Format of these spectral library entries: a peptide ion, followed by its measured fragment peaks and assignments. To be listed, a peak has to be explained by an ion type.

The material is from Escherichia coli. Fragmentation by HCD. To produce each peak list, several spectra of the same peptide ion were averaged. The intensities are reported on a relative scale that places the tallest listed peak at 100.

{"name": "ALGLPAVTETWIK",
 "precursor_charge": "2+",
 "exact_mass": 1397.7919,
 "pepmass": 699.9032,
 "msms": [[129.102, 9, "y1-H2O"], [130.087, 5, "y1-NH3"], [141.102, 10, "internal-PA-CO"], [147.113, 8, "y1"], [157.134, 40, "a2"], [159.092, 7, "immonium W"], [169.097, 22, "internal-PA"], [185.129, 52, "b2"], [201.124, 3, "internal-VT"], [242.150, 100, "b3"], [260.197, 5, "y2"], [284.197, 3, "internal-LGL"], [288.135, 4, "internal-TW"], [327.240, 25, "a4"], [332.146, 3, "internal-TET"], [339.203, 2, "internal-GLPA"], [355.234, 5, "b4"], [369.214, 5, "internal-PAVT"], [446.278, 7, "y3"], [498.257, 7, "internal-PAVTE"], [518.226, 3, "internal-TETW"], [522.790, 11, "y9 2+"], [547.326, 10, "y4"], [599.303, 11, "internal-PAVTET"], [676.366, 5, "y5"], [777.416, 15, "y6"], [876.484, 12, "y7"], [947.524, 10, "y8"], [1026.562, 3, "y9-H2O"], [1044.574, 59, "y9"], [1214.674, 5, "y11"]]}
Assignment confidence: 0.99

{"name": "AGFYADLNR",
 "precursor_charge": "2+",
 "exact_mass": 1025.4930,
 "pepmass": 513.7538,
 "msms": [[86.097, 27, "immonium L/I"], [101.071, 3, "a2"], [112.087, 3, "immonium R-NH3"], [120.081, 100, "immonium F"], [129.066, 3, "b2"], [136.076, 49, "immonium Y"], [158.092, 4, "y1-NH3"], [175.119, 28, "y1"], [177.102, 5, "internal-GF-CO"], [205.098, 2, "internal-GF"], [207.112, 3, "internal-YA-CO"], [228.134, 1, "internal-LN"], [235.107, 2, "internal-YA"], [272.135, 5, "y2-NH3"], [276.132, 4, "b3"], [283.144, 7, "internal-FY-CO"], [289.161, 3, "y2"], [311.139, 1, "internal-FY"], [350.134, 3, "internal-YAD"], [385.219, 2, "y3-NH3"], [402.245, 16, "y3"], [500.246, 1, "y4-NH3"], [517.272, 8, "y4"], [588.309, 19, "y5"], [751.372, 11, "y6"]]}
Assignment confidence: 0.99

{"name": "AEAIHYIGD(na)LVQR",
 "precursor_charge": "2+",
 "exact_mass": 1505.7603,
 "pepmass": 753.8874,
 "msms": [[101.071, 15, "immonium Q"], [102.055, 9, "immonium E"], [110.071, 59, "immonium H"], [112.087, 14, "immonium R-NH3"], [136.076, 25, "immonium Y"], [157.134, 9, "internal-AI-CO"], [158.093, 11, "y1-NH3"], [173.092, 14, "a2"], [175.119, 100, "y1"], [185.129, 7, "internal-AI"], [201.087, 40, "b2"], [272.124, 35, "b3"], [286.152, 12, "y2-NH3"], [303.178, 9, "y2"], [494.272, 7, "a5"], [496.725, 10, "b9 2+"], [515.331, 47, "y4"], [522.269, 9, "b5"], [553.273, 12, "b10 2+"], [561.786, 12, "y9 2+"], [653.848, 45, "y11 2+"], [692.336, 7, "y6-NH3"], [744.879, 7, "prec-H2O 2+"], [745.378, 12, "prec-NH3 2+"], [805.420, 10, "y7-NH3"], [968.483, 18, "y8-NH3"], [992.445, 56, "b9"], [1105.538, 23, "b10"], [1176.605, 13, "a11"], [1204.603, 6, "b11"], [1304.663, 18, "a12"], [1332.661, 8, "b12"]]}
Assignment confidence: 0.99

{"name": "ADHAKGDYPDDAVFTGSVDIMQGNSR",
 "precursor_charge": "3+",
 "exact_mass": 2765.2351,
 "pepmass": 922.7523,
 "msms": [[249.124, 18, "internal-FT"], [324.134, 18, "b3"], [328.113, 18, "internal-PDD"], [395.162, 14, "b4"], [399.148, 36, "internal-PDDA"], [433.219, 31, "y4"], [535.722, 33, "b10 2+"], [561.265, 32, "y5"], [593.249, 46, "b11 2+"], [628.767, 80, "b12 2+"], [629.261, 51, "b12 2+ M+1"], [692.318, 79, "y6"], [805.398, 62, "y7"], [858.368, 41, "b8"], [920.424, 89, "y8"], [1019.477, 37, "y9"], [1106.498, 34, "y10"], [1163.580, 100, "y11"], [1256.486, 31, "b12"], [1264.600, 71, "y12"], [1265.587, 45, "y12 M+1"], [1355.584, 27, "b13"], [1411.631, 61, "y13"]]}
Assignment confidence: 0.99